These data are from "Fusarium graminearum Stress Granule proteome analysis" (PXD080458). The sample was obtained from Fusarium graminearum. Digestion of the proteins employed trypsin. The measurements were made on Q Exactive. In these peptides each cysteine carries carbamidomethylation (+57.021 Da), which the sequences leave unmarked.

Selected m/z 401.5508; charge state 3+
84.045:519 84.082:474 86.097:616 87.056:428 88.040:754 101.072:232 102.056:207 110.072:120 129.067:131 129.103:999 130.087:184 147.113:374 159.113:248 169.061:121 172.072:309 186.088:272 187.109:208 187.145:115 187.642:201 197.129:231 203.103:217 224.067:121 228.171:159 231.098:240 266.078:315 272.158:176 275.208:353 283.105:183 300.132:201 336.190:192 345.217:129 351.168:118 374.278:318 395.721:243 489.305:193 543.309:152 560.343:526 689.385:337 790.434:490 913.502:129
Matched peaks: 129.10 y1-18, 88.04 imm(D), 86.10 imm(L/I), 560.34 y5, 84.05 imm(E-18), 790.43 y7, 84.08 imm(K-17), 87.06 a1, 147.11 y1, 275.21 y2, 689.39 y6, 374.28 y3, 172.07 b2, 186.09 internal GQ, 395.72 y7^2, 231.10 internal TE, 101.07 imm(Q), 203.10 internal TE-28, 102.06 imm(E), 300.13 b3, 187.64 y3^2, 489.31 y4, 336.19 y6-18^2, 130.09 y1-17, 283.11 b3-17, 272.16 y5-17^2, 228.17 internal VK
Best candidate: NGQITEADVKK
Confidence in the match: 0.99
Chemical formula: C50H87N15O19; Monoisotopic mass: 1201.6303 Da; Bond coverage: 9 of 10; From protein: Acetyltransferase component of pyruvate dehydrogenase complex (FUG_LOCUS416559, A0A2H3GBH7); Residues: 202-212; Protein's organism: Gibberella zeae; Measured neutral mass: 1201.631 Da